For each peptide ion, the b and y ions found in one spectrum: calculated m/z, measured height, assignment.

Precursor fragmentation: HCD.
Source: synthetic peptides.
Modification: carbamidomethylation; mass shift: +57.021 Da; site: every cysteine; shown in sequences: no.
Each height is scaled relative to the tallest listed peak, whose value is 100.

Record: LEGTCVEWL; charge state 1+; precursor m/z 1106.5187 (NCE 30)
(243.134;100) "b2+"
(318.181;70) "y2+"
(401.203;85) "b4+"
(561.234;77) "b5+"
(660.302;81) "b6+"
(789.345;94) "b7+"
(975.424;83) "b8+"

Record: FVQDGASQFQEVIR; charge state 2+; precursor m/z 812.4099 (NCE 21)
(175.119;19) "y1+"
(247.144;19) "b2+"
(288.203;16) "y2+"
(375.203;26) "b3+"
(387.271;12) "y3+"
(490.230;22) "b4+"
(516.314;16) "y4+"
(547.251;6) "b5+"
(618.288;22) "b6+"
(644.373;16) "y5+"
(689.341;100) "y12++"
(705.320;7) "b7+"
(738.876;7) "y13++"
(791.441;29) "y6+"
(833.379;9) "b8+"
(919.500;16) "y7+"
(980.447;5) "b9+"
(1006.532;47) "y8+"
(1077.569;9) "y9+"
(1108.506;4) "b10+"
(1134.590;20) "y10+"
(1237.548;3) "b11+"
(1249.617;26) "y11+"
(1336.617;4) "b12+"
(1377.676;10) "y12+"
(1449.701;5) "b13+"

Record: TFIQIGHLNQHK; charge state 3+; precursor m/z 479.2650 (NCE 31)
(147.113;14) "y1+"
(249.123;59) "b2+"
(284.172;13) "y2+"
(362.207;3) "b3+"
(388.712;11) "y6++"
(417.222;19) "y7++"
(473.764;36) "y8++"
(490.266;2) "b4+"
(526.273;19) "y4+"
(537.794;24) "y9++"
(576.812;8) "b10++"
(594.336;100) "y10++"
(639.357;21) "y5+"
(645.341;2) "b11++"
(667.870;15) "y11++"
(776.416;15) "y6+"
(833.438;51) "y7+"
(946.522;44) "y8+"
(1074.580;3) "y9+"

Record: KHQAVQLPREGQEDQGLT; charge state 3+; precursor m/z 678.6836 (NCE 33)
(120.066;69) "y1+"
(233.150;14) "y2+"
(266.161;30) "b2+"
(282.666;3) "b5++"
(346.696;16) "b6++"
(394.220;15) "b3+"
(403.238;17) "b7++"
(465.257;9) "b4+"
(529.815;2) "b9++"
(564.325;13) "b5+"
(686.876;25) "b12++"
(692.384;11) "b6+"
(751.397;25) "b13++"
(805.468;11) "b7+"
(808.911;57) "b14++"
(872.940;16) "b15++"
(901.451;100) "b16++"
(957.993;10) "b17++"

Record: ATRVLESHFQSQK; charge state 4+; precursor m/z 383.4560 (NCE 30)
(147.113;92) "y1+"
(165.100;17) "b3++"
(173.092;5) "b2+"
(275.171;12) "y2+"
(329.193;66) "b3+"
(362.203;55) "y3+"
(387.698;46) "y6++"
(428.262;45) "b4+"
(431.214;49) "y7++"
(447.743;5) "b8++"
(453.577;16) "y11+++"
(487.260;88) "y12+++"
(490.262;37) "y4+"
(495.736;15) "y8++"
(552.278;12) "y9++"
(585.307;16) "b10++"
(601.812;20) "y10++"
(637.330;100) "y5+"
(670.388;5) "b6+"
(757.420;6) "b7+"
(774.389;20) "y6+"
(861.421;18) "y7+"

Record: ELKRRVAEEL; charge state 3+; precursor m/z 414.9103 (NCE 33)
(132.102;44) "y1+"
(243.134;14) "b2+"
(342.219;5) "b5++"
(391.753;3) "b6++"
(427.272;15) "b7++"
(491.793;100) "b8++"
(500.799;8) "y8++"
(556.315;80) "b9++"

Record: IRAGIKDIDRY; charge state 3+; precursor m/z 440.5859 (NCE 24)
(182.081;71) "y1+"
(270.192;4) "b2+"
(320.219;9) "b6++"
(338.182;12) "y2+"
(341.164;3) "y5++"
(377.732;34) "b7++"
(398.251;14) "b4+"
(405.211;14) "y6++"
(434.274;5) "b8++"
(453.209;35) "y3+"
(491.788;6) "b9++"
(511.335;83) "b5+"
(525.783;5) "y9++"
(566.293;39) "y4+"
(639.430;13) "b6+"
(681.320;100) "y5+"
(754.457;4) "b7+"
(809.415;4) "y6+"

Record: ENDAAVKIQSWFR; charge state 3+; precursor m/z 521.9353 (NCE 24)
(175.119;3) "y1+"
(244.093;5) "b2+"
(298.153;2) "y4++"
(322.187;4) "y2+"
(359.120;2) "b3+"
(362.182;1) "y5++"
(418.724;2) "y6++"
(482.772;42) "y7++"
(508.267;6) "y3+"
(532.306;66) "y8++"
(567.825;100) "y9++"
(595.299;22) "y4+"
(603.343;42) "y10++"
(660.857;56) "y11++"
(717.878;7) "y12++"
(723.357;17) "y5+"
(836.441;13) "y6+"
(964.536;4) "y7+"

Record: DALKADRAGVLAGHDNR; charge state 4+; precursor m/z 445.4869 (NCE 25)
(187.071;12) "b2+"
(271.128;25) "y4++"
(289.162;25) "y2+"
(389.211;12) "y11+++"
(404.189;25) "y3+"
(441.233;100) "y8++"
(451.232;75) "y13+++"
(459.253;12) "b14+++"
(493.931;88) "y14+++"
(497.595;38) "b15+++"
(531.625;62) "y15+++"
(619.846;12) "b13++"

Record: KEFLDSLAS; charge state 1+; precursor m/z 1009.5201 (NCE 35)
(177.087;5) "y2+"
(258.145;75) "b2+"
(405.213;81) "b3+"
(518.297;82) "b4+"
(633.324;100) "b5+"
(720.356;64) "b6+"
(752.383;4) "y7+"
(833.440;69) "b7+"
(904.477;47) "b8+"

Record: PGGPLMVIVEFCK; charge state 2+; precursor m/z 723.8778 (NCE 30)
(147.113;16) "y1+"
(155.081;25) "b2+"
(212.103;40) "b3+"
(307.143;38) "y2+"
(309.156;13) "b4+"
(422.240;45) "b5+"
(454.212;43) "y3+"
(553.280;59) "b6+"
(583.254;40) "y4+"
(618.330;13) "y10++"
(646.841;8) "y11++"
(652.349;53) "b7+"
(682.323;55) "y5+"
(765.433;27) "b8+"
(795.407;92) "y6+"
(864.501;15) "b9+"
(894.475;100) "y7+"
(993.544;14) "b10+"
(1025.516;72) "y8+"
(1138.600;13) "y9+"
(1140.612;7) "b11+"
(1235.653;14) "y10+"
(1292.674;22) "y11+"
(1349.696;35) "y12+"

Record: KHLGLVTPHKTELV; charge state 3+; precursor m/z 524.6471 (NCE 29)
(118.086;61) "y1+"
(231.170;31) "y2+"
(266.161;35) "b2+"
(275.179;3) "b5++"
(324.713;17) "b6++"
(363.711;17) "y6++"
(375.237;31) "b7++"
(379.245;18) "b3+"
(412.237;100) "y7++"
(436.267;4) "b4+"
(461.261;3) "y4+"
(462.761;19) "y8++"
(492.293;15) "b9++"
(512.295;6) "y9++"
(549.351;25) "b5+"
(556.340;8) "b10++"
(568.837;3) "y10++"
(589.356;21) "y5+"
(597.348;26) "y11++"
(606.864;6) "b11++"
(648.419;32) "b6+"
(653.890;53) "y12++"
(671.385;43) "b12++"
(722.420;90) "y13++"
(726.414;22) "y6+"
(727.928;61) "b13++"
(749.467;31) "b7+"
(823.467;71) "y7+"
(924.515;12) "y8+"
(983.578;3) "b9+"
(1023.583;3) "y9+"
(1193.689;6) "y11+"